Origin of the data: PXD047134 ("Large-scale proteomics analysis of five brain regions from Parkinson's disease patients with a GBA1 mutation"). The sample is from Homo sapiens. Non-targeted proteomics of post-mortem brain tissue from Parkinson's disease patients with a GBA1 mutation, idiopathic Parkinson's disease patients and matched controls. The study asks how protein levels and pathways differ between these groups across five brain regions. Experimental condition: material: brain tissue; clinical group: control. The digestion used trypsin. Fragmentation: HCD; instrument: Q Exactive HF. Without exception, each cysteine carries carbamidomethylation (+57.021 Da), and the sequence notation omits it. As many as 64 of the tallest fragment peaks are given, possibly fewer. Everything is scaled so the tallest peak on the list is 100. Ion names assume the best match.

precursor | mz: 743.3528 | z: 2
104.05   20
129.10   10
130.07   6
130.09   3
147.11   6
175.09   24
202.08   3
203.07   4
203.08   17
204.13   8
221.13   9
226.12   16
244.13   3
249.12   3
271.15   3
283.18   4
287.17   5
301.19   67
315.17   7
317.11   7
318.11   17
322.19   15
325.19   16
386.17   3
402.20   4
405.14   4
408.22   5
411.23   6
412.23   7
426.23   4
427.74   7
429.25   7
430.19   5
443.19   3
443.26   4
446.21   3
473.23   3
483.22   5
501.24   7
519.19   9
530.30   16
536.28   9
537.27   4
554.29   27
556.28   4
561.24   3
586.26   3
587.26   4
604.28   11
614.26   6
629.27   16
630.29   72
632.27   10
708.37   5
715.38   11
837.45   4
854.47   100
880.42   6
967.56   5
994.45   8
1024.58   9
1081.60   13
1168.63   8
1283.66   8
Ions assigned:
221.13 → a(2)
249.12 → b(2)
322.19 → y(2)
708.37 → y(6)
880.42 → y(8)
994.45 → y(9)
Likeliest peptide: TFDKNGDGTIDFR
Match probability: 0.90
Alternative assignments: none
Chemical formula: C64H96N18O23 | Precursor mass error: +1.0 ppm | Measured neutral mass: 1484.691 Da | Order not fixed by the main ion series: T1-F2, D3-K4, G6-D7, G8-D11, F12-R13
Looks chimeric with: MADSGGLPQVTQPGK, charge 2, m/z 743.37; its peaks: y(1) 147.11, b(2) 203.08, y(2) 204.13, y(3) 301.19, b(3) 318.11, b(4) 405.14, y(4) 429.25, b(6) 519.19, y(5) 530.30, b(7) 632.27, y(8) 854.47, y(9) 967.56, y(10) 1024.58, y(11) 1081.60, y(12) 1168.63, y(13) 1283.66